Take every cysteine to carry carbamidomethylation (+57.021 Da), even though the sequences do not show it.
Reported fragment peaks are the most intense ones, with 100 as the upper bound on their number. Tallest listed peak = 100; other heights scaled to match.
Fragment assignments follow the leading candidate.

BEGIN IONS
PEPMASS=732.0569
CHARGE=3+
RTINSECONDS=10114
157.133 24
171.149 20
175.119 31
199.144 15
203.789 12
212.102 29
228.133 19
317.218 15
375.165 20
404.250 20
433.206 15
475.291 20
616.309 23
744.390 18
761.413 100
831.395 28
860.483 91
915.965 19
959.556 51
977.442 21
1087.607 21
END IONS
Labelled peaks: 317.218 -> y3 +GIK; 404.250 -> y4 +S; 475.291 -> y5 +A; 761.413 -> y8 +ASQ; 860.483 -> y9 +V; 959.556 -> y10 +V; 1087.607 -> y11 +Q; 831.395 -> b8; 744.390 -> y8-NH3; 977.442 -> b9-NH3; 157.133 -> a2; 171.149 -> int. VV-CO; 199.144 -> int. VV; 212.102 -> int. PN; 228.133 -> int. QV; 375.165 -> int. YPN; 616.309 -> int. PNYIQ
Suggested sequence: AIGNTYPNYIQVVASQASGIK, very likely
PTMs: none
Calculated monoisotopic mass: 2193.1430 Da
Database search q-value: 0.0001
Precursor neutral mass: 2193.149 Da
Stretches of unproven order: A1-N8, Y9-I10, A14-Q16, G19-K21

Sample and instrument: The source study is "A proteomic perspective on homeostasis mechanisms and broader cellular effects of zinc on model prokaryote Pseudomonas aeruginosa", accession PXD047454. The sample was obtained from Pseudomonas aeruginosa PAO1. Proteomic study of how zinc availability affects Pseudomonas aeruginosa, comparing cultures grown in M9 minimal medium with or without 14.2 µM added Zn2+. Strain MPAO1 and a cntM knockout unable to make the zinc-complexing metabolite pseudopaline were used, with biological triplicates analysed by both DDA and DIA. Experimental condition: material: cells; medium: M9 minimal medium; time: 16 h (mid-log phase). Proteolytic enzyme: trypsin. The measurements were made on Q Exactive.